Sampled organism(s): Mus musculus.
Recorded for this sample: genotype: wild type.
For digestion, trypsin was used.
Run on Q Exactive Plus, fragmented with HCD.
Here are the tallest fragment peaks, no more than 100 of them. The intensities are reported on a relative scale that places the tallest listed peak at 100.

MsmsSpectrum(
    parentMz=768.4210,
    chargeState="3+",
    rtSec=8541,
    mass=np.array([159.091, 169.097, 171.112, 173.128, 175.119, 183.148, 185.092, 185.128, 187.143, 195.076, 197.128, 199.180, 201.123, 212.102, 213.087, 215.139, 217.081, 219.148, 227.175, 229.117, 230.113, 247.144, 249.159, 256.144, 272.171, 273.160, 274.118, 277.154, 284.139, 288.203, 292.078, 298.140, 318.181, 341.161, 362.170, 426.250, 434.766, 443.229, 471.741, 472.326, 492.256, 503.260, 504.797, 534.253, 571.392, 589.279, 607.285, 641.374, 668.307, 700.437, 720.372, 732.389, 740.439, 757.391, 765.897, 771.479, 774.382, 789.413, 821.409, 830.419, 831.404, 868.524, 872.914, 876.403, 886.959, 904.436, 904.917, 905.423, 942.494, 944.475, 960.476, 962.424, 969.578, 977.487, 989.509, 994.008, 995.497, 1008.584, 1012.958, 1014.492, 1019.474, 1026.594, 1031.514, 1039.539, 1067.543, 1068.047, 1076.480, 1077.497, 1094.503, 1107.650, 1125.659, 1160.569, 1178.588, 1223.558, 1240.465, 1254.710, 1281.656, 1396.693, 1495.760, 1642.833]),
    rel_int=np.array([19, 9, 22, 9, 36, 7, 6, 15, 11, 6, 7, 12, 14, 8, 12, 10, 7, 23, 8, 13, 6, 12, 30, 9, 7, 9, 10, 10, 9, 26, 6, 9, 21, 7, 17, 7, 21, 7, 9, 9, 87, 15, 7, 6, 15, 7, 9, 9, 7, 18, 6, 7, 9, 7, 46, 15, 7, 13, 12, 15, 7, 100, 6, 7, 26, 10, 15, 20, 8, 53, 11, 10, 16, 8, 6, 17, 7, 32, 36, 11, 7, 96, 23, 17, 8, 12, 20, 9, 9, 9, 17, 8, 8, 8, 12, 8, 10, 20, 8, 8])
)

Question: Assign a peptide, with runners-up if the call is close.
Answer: ALIGM[+15.9949]TAGATGAFVGTPAEVALIR (high)

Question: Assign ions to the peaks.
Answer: y1 175.119 | y2 288.203 | y4 472.326 | y5 571.392 | y6 700.437 | y7 771.479 | y8 868.524 | y8++ 434.766 | y9 969.578 | y10 1026.594 | y11 1125.659 | b2 185.128 | b11 960.476 | b12 1031.514 | b13 1178.588 | y8-NH3++ 426.250 | y10-H2O 1008.584 | y10-H2O++ 504.797 | y11-H2O 1107.650 | y12-H2O 1254.710 | b13-H2O 1160.569 | internal TAG-H2O 212.102 | internal TAG 230.113 | internal PAE 298.140 | internal AFV 318.181